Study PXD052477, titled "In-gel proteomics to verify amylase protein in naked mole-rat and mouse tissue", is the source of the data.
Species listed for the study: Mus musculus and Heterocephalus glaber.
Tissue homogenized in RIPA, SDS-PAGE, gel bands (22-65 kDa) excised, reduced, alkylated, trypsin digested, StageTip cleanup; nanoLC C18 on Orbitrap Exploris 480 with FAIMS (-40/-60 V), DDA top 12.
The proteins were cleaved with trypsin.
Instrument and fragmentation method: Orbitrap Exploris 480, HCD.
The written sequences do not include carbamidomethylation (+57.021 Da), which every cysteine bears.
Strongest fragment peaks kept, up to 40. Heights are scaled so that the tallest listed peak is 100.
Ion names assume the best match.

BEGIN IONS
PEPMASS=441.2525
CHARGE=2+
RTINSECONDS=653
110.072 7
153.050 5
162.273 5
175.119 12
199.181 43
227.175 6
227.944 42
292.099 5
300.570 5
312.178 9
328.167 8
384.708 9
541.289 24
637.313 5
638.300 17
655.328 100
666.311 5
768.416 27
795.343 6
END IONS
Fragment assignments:
mz,ion
175.12,y1
312.18,y2
541.29,y4
655.33,y5
328.17,y5(2+)
768.42,y6
384.71,y6(2+)
227.18,b2
637.31,y5-18
638.30,y5-17
199.18,a2
110.07,H immonium
Best candidate: LLNTQHR 99%
Mods: none; Chemical formula: C37H64N14O11; Precursor error: +2.9 ppm; Cleavages seen: 5 of 6; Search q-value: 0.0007; Species: Heterocephalus glaber; Residues the ladder does not order: T4-Q5